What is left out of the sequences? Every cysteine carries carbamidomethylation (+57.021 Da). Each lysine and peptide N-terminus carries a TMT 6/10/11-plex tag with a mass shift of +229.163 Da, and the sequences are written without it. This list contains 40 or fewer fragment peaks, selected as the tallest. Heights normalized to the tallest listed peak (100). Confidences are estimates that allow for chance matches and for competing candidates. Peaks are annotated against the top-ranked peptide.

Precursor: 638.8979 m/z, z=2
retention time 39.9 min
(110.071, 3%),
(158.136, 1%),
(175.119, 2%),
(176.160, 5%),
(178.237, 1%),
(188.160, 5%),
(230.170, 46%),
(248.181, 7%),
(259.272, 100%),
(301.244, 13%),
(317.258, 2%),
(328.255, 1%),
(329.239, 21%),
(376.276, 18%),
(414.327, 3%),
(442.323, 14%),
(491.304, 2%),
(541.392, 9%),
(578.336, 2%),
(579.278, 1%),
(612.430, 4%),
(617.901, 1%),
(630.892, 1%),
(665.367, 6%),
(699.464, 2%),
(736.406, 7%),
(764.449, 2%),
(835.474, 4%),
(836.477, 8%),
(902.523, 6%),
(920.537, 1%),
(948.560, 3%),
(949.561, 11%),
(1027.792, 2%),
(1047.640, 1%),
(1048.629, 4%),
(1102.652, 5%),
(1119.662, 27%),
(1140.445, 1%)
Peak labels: y1 +K (376.276), y2 +D (491.304), y3 +S (578.336), y4 +S (665.367), y5 +A (736.406), y6 +V (835.474), y7 +I (948.560), b1 +V (329.239), b2 +I (442.323), b3 +V (541.392), b4 +A (612.430), b5 +S (699.464), a1 (301.244), a2 (414.327), tag ion (230.170)
What it could be:
#1 VIVASSDK 0.99
Mods: only the fixed ones
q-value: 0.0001
Precursor neutral mass: 1275.781 Da

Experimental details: The analysed material came from Bacillus subtilis PY79. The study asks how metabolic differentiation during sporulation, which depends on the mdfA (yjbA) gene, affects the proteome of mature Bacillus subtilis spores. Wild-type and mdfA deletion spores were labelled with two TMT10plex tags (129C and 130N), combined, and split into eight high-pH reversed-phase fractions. Protease: trypsin. What were the spectra measured on? Orbitrap Fusion.